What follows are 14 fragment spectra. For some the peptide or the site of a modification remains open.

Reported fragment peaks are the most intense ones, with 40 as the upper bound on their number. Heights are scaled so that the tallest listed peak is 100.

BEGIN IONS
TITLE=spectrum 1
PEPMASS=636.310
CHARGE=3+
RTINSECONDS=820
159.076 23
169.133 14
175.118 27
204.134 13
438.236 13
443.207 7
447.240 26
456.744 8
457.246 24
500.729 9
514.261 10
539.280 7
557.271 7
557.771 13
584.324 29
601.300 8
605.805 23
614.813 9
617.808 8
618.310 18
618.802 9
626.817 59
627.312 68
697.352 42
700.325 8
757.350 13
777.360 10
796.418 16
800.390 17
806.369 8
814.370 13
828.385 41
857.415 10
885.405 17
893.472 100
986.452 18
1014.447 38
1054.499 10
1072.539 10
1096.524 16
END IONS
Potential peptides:
1. LREDE[Carbamidomethyl]NAEPVGTTYQK (moderate)
Annotation: 438.236 is y3; 443.207 is b7++; 447.240 is y8++; 514.261 is b4; 539.280 is y4; 697.352 is y6; 700.325 is b5; 796.418 is y7; 814.370 is b6; 857.415 is a7; 885.405 is b7; 893.472 is y8; 986.452 is a8; 1014.447 is b8

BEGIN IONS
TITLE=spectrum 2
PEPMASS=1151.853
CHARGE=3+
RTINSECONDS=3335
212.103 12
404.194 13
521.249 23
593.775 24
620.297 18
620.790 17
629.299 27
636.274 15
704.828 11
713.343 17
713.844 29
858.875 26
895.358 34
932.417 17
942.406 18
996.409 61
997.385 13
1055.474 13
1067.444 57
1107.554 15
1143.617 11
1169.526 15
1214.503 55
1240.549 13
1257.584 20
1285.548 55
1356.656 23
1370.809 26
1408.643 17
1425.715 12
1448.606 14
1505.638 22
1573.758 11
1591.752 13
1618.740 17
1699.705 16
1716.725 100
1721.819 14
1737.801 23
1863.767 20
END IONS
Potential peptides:
1. QSFTGHVSDINAVSFFPNGYAFATGSDDATC[Propionamide]R (very weak)
Annotation: 212.103 is internal PN; 521.249 is y4; 593.775 is b11++; 620.297 is b12-H2O++; 620.790 is b12-NH3++; 629.299 is b12++; 636.274 is y5; 713.343 is b14-H2O++; 713.844 is b14-NH3++; 858.875 is y16++; 895.358 is y8; 932.417 is y17++; 942.406 is b9-NH3; 996.409 is y9; 1055.474 is b10-NH3; 1067.444 is y10; 1169.526 is b11-NH3; 1214.503 is y11; 1240.549 is b12-NH3; 1257.584 is b12; 1285.548 is y12; 1356.656 is b13; 1448.606 is y13; 1505.638 is y14; 1573.758 is b15-NH3; 1699.705 is y16-NH3; 1716.725 is y16; 1737.801 is b16; 1863.767 is y17

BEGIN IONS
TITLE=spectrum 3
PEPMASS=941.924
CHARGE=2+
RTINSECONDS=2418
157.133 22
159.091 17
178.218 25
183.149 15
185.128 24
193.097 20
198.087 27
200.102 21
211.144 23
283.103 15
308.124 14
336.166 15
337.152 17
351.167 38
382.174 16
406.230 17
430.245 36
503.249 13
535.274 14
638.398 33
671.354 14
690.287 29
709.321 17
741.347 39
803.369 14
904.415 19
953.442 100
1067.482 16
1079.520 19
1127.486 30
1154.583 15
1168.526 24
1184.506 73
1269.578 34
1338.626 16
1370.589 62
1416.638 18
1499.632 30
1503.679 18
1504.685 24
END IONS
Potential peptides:
1. ALAQEWGC[Carbamidomethyl]PFM[Carbamidomethyl]ETSAK (very weak)
Annotation: 157.133 is a2; 159.091 is immonium W; 185.128 is b2; 406.230 is y4; 535.274 is y5; 1127.486 is y9; 1184.506 is y10; 1370.589 is y11; 1499.632 is y12

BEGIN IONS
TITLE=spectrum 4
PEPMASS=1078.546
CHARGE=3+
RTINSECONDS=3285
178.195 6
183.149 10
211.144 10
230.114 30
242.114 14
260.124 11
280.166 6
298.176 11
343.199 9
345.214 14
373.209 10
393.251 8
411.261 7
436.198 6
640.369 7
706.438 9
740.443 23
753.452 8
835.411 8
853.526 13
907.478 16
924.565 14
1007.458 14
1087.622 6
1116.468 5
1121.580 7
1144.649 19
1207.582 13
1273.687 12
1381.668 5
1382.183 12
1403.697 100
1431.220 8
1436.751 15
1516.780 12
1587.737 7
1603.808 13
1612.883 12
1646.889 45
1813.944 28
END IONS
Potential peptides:
1. TTGIVM[Oxidation]DSGDGVTHIVPIYEGYALPHAILR with a sodium ion in place of a proton (+21.982 Da); the site is not settled (weak)
Annotation: 242.114 is b3-H2O; 260.124 is b3; 345.214 is a4; 373.209 is b4; 706.438 is y6; 1381.668 is b26++; 1431.220 is y26++; 1612.883 is y14

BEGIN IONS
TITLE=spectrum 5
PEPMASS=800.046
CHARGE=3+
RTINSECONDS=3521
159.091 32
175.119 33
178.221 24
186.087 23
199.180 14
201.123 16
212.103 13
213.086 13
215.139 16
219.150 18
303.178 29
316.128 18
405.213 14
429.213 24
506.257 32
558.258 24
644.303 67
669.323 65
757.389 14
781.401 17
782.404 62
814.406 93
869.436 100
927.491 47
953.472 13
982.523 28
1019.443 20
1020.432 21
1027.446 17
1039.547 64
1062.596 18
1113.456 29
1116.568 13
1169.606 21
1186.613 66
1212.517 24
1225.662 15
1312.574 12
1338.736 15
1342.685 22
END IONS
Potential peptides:
1. ANPDPNC[Propionamide]C[Carbamidomethyl]LGVFGLSLYTTER (moderate)
Annotation: 175.119 is y1; 186.087 is b2; 201.123 is internal LS; 212.103 is internal NP; 213.086 is internal PD; 405.213 is y3; 506.257 is y4; 669.323 is y5; 782.404 is y6; 869.436 is y7; 982.523 is y8; 1039.547 is y9; 1113.456 is b10; 1186.613 is y10; 1212.517 is b11; 1342.685 is y12

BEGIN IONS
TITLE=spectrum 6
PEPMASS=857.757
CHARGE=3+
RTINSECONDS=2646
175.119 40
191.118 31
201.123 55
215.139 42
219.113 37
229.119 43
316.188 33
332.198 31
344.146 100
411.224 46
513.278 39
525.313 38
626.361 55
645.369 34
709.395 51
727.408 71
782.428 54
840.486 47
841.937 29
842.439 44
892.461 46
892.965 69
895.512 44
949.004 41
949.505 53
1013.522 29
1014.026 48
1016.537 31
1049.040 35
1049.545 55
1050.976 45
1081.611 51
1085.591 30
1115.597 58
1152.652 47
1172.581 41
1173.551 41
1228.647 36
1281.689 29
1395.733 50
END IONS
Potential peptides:
1. VEDMAELTC[Propionamide]LNEASVLHNLKDR (moderate)
Annotation: 175.119 is y1; 201.123 is a2; 215.139 is internal LT; 229.119 is b2; 344.146 is b3; 645.369 is y5; 782.428 is y6; 841.937 is y14++; 842.439 is y14++ M+1; 892.461 is y15++; 892.965 is y15++ M+1; 895.512 is y7; 949.004 is y16++; 949.505 is y16++ M+1; 1013.522 is y17++; 1014.026 is y17++ M+1; 1049.040 is y18++; 1049.545 is y18++ M+1; 1081.611 is y9; 1152.652 is y10; 1281.689 is y11; 1395.733 is y12

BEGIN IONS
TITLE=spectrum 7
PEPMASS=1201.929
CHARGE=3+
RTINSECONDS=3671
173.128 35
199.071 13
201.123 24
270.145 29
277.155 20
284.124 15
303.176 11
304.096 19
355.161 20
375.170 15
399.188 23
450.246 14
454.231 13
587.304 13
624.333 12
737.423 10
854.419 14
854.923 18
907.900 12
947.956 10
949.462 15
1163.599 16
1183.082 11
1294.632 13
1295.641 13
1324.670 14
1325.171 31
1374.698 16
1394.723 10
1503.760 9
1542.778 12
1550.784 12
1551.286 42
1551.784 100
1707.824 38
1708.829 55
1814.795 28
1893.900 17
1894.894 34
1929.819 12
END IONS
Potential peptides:
1. SLC[Propionamide]EPGEAVGLLAAQSIGEPSTQMTLNTFHFAGR (weak)
Annotation: 173.128 is a2; 201.123 is b2; 284.124 is internal EPG; 303.176 is y3; 355.161 is internal PGEA; 375.170 is b3; 450.246 is y4; 454.231 is internal PGEAV; 587.304 is y5; 854.419 is y15++; 854.923 is y15++ M+1; 949.462 is y8; 1163.599 is y10; 1294.632 is y11; 1295.641 is y24++; 1550.784 is y30++; 1551.286 is y30++ M+1; 1551.784 is y30++ M+2; 1707.824 is y15; 1708.829 is y15 M+1; 1893.900 is y17; 1894.894 is y17 M+1

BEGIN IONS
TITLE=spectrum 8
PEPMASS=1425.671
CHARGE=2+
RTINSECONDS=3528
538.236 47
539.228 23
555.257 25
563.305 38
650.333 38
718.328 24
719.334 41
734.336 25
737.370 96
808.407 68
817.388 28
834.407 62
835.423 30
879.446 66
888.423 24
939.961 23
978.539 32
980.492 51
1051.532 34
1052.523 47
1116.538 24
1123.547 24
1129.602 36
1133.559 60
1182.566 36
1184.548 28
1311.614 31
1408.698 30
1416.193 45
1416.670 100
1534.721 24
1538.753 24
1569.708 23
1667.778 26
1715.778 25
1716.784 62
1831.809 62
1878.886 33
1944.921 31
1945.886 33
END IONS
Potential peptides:
1. EKLC[Carbamidomethyl]YVALD[Carbamidomethyl]FENEMATAASSSSLEK (very weak)
2. EKLC[Carbamidomethyl]YVALDFE[Carbamidomethyl]NEMATAASSSSLEK (very weak)
3. E[Carbamidomethyl]KLC[Carbamidomethyl]YVALDFENEMATAASSSSLEK (very weak)
Annotation for the first candidate: 563.305 is y5; 650.333 is y6; 737.370 is y7; 808.407 is y8; 879.446 is y9; 980.492 is y10; 1051.532 is y11; 1182.566 is y12; 1311.614 is y13; 1416.670 is precursor-H2O++

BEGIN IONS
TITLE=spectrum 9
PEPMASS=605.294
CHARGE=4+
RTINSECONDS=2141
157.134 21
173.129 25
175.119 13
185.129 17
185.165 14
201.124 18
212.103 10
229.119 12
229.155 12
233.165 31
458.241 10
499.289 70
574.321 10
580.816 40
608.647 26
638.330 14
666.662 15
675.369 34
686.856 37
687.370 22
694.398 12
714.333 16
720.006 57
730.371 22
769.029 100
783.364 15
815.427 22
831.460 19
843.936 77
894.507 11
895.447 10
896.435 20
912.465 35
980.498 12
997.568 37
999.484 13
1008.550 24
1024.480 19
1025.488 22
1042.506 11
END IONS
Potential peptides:
1. IFC[Carbamidomethyl]C[Propionamide]HGGLSPDLQSMEQIRR (strong)
Mods: carbamidomethylation on C3 and propionamide on C4
Matched intensity: 56%
Annotation: 173.129 is internal LS-CO; 175.119 is y1; 201.124 is internal LS; 229.119 is internal DL; 233.165 is a2; 458.241 is y11+++; 580.816 is y9++; 608.647 is y16+++; 638.330 is y10++; 666.662 is y17+++; 686.856 is y11++; 720.006 is y18+++; 730.371 is y12++; 769.029 is y19+++; 815.427 is y14++; 843.936 is y15++; 912.465 is y16++; 999.484 is y17++

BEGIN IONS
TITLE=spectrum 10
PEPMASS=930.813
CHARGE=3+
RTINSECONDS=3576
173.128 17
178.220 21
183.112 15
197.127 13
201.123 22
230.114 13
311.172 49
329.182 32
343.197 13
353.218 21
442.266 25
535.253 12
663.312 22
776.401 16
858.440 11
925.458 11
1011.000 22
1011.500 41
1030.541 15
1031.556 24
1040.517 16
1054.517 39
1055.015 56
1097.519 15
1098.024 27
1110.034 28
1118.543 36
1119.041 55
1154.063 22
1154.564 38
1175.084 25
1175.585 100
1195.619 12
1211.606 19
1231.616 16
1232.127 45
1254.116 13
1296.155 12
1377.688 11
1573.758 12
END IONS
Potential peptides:
1. VTQILQSPAFREDLEC[Propionamide]LIQEQMK (very weak)
Annotation: 173.128 is a2; 183.112 is b2-H2O; 201.123 is b2; 311.172 is b3-H2O; 329.182 is b3; 343.197 is internal TQI; 442.266 is b4; 535.253 is y4; 663.312 is y5; 776.401 is y6; 1011.000 is y16++; 1011.500 is y16++ M+1; 1054.517 is y17++; 1055.015 is y17++ M+1; 1110.034 is y18-NH3++; 1118.543 is y18++; 1119.041 is y18++ M+1; 1175.084 is y19++; 1231.616 is y20++; 1232.127 is y20++ M+1

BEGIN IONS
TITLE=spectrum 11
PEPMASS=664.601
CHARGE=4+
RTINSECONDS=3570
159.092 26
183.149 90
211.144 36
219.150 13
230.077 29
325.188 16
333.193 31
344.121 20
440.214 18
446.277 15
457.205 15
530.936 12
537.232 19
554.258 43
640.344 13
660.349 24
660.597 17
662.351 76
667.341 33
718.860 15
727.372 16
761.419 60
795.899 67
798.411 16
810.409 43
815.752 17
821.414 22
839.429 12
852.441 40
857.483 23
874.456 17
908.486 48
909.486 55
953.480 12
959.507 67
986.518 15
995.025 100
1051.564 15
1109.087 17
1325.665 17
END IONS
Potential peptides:
1. PLNDNIATLLHQSSDKFVSELWK (very strong)
Mods: none
Matched intensity: 92%
Protein match: Myosin-9 (MYH9, P35579)
Annotation: 159.092 is immonium W; 183.149 is a2; 211.144 is b2; 230.077 is internal ND; 325.188 is b3; 333.193 is y2; 344.121 is internal NDN; 440.214 is b4; 446.277 is y3; 457.205 is internal LNDN; 530.936 is y13+++; 537.232 is b5-NH3; 554.258 is b5; 660.349 is precursor-NH3++++; 660.597 is precursor-NH3++++ M+1; 662.351 is y5; 667.341 is b6; 718.860 is y12-NH3++; 727.372 is y12++; 761.419 is y6; 795.899 is y13++; 810.409 is b15++; 815.752 is y21+++; 821.414 is b8-H2O; 839.429 is b8; 852.441 is y14++; 874.456 is b16++; 908.486 is y7; 909.486 is y7 M+1; 959.507 is y16++; 986.518 is y17-NH3++; 995.025 is y17++; 1051.564 is y18++; 1325.665 is y11

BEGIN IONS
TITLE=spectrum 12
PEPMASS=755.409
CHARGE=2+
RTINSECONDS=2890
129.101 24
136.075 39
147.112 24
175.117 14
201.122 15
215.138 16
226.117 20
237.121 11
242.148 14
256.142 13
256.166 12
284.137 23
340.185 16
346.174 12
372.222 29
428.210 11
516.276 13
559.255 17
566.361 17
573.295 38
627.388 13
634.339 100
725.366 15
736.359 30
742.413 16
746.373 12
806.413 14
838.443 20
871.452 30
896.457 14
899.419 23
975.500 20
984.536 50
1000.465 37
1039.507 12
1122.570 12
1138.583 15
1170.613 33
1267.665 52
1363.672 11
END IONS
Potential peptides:
1. [Formyl]-TIPWLEDRVPQK (moderate)
2. T[Formyl]IPWLEDRVPQK (very weak)
Protein match: Alpha-actinin-4 (ACTN4, O43707)
Annotation for the first candidate: 129.101 is y1-H2O; 147.112 is y1; 215.138 is a2; 226.117 is internal PQ; 256.142 is internal PW-CO; 284.137 is internal PW; 340.185 is b3; 372.222 is y3; 627.388 is y5; 634.339 is y10++; 742.413 is y6; 871.452 is y7; 984.536 is y8; 1039.507 is b8; 1138.583 is b9; 1170.613 is y9; 1267.665 is y10; 1363.672 is b11

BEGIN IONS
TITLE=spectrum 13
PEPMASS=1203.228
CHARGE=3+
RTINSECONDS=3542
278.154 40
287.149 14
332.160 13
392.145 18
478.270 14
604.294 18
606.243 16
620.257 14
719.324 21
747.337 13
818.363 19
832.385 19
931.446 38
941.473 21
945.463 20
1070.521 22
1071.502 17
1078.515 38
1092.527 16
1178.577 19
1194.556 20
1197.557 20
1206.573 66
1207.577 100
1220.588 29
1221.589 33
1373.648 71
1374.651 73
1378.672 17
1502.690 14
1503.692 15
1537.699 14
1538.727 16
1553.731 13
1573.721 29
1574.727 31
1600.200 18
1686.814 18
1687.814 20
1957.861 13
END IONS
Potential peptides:
1. FRC[Carbamidomethyl]PE[Carbamidomethyl]ALFQPSFLGM[Oxidation]ESC[Carbamidomethyl]GIHETTFNSIMK (very weak)
2. [Carbamidomethyl]-FRC[Carbamidomethyl]PEALFQPSFLGM[Oxidation]ESC[Carbamidomethyl]GIHETTFNSIMK (very weak)
Annotation for the first candidate: 278.154 is y2; 287.149 is b2-NH3; 332.160 is internal PSF; 478.270 is y4; 604.294 is y10++; 818.363 is b6; 931.446 is b7; 941.473 is y8; 1070.521 is y9; 1078.515 is b8; 1178.577 is a9; 1197.557 is precursor-NH3+++; 1206.573 is b9; 1207.577 is y10; 1600.200 is b27-H2O++; 1957.861 is y17

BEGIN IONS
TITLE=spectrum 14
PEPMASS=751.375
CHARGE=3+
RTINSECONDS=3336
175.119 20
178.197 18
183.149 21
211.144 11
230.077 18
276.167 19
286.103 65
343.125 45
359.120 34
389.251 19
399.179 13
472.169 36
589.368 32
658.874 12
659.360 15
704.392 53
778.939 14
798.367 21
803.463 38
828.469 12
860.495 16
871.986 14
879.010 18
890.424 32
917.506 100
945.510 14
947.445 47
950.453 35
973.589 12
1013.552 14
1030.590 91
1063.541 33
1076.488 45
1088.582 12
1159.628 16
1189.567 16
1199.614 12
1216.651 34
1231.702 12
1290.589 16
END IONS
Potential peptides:
1. NFHIFYQLLEGGE[Carbamidomethyl]EETLR (very weak)
2. NFHIFYQLLEGGEE[Carbamidomethyl]ETLR (very weak)
3. NFHIFYQLLEGGEEE[Carbamidomethyl]TLR (very weak)
Annotation for the first candidate: 175.119 is y1; 389.251 is y3; 399.179 is b3; 890.424 is y7; 947.445 is y8; 950.453 is b7; 1063.541 is b8; 1076.488 is y9; 1189.567 is y10

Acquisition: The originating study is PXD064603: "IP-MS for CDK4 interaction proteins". Sample origin: Homo sapiens. Flag immunoprecipitation-mass spectrometry was used to find proteins that interact with CDK4, seeking deubiquitinases that control CDK4 stability. HEK-293T cells were transfected with Flag-tagged CDK4 or an empty Flag vector and the anti-Flag pull-downs were compared. Conditions of this sample: strain: HEK-293T; material: cells; genotype: Flag empty vector; treatment: anti-Flag immunoprecipitation; time: 48 h after transfection; extract: Flag M2-agarose pull-down, SDS-PAGE. Enzyme used for proteolysis: trypsin. Run on Orbitrap Fusion Lumos, fragmented with HCD.